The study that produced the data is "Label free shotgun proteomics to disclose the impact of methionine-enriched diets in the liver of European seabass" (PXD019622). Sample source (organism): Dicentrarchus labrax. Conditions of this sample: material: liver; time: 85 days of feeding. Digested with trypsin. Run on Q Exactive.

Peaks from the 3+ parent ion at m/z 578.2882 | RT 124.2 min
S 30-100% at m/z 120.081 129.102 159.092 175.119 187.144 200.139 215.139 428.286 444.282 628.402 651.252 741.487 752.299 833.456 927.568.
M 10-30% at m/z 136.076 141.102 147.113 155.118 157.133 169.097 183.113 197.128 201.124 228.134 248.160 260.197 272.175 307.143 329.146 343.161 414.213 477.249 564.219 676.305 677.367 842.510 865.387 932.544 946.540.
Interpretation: VDNILIEAITSC(cam)NDR
Posterior probability: 0.90
Modifications: carbamidomethylation on C12; Error: -1.9 ppm; Intensity explained: 19%; Backbone bonds with an ion: 6 of 14; Protein's organism: Dicentrarchus labrax; Order not fixed by the main ion series: V1-N3, I4-A8, C12-D14
Peak assignments: y1 at 175.119, b3 at 329.146, y4 at 564.219, y5 at 651.252, y6 at 752.299, y7 at 865.387